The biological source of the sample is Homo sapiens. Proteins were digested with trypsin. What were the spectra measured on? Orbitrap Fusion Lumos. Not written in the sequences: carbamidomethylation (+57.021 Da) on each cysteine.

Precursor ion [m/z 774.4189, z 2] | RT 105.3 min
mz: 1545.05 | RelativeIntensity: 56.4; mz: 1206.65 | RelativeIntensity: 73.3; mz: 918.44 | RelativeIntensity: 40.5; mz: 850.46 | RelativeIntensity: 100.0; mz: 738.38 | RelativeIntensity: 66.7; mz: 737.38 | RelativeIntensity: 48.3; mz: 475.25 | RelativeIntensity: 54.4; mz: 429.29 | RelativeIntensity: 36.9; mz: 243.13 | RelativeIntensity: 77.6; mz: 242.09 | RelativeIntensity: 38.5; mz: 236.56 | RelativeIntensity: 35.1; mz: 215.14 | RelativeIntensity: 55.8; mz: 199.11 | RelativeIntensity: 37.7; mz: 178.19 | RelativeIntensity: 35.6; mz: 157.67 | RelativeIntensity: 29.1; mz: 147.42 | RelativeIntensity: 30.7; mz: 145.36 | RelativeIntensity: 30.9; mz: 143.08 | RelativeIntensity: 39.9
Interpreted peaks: {"y4": 475.25, "y6 +YV": 737.38, "y7 +I": 850.46, "y10 +NEI": 1206.65, "b2 +EL": 243.13, "a2": 215.14}
Leading candidate: ELVNEIIYVAQEK
Confidence: 0.90
PTMs: none
Theoretical neutral mass: 1546.8243 Da
Explained intensity: 46%
Cleavages seen: 5 of 12
Source protein: Very large A-kinase anchor protein (CRYBG3, Q68DQ2)
Location: 1307-1319
Observed mass: 1546.823 Da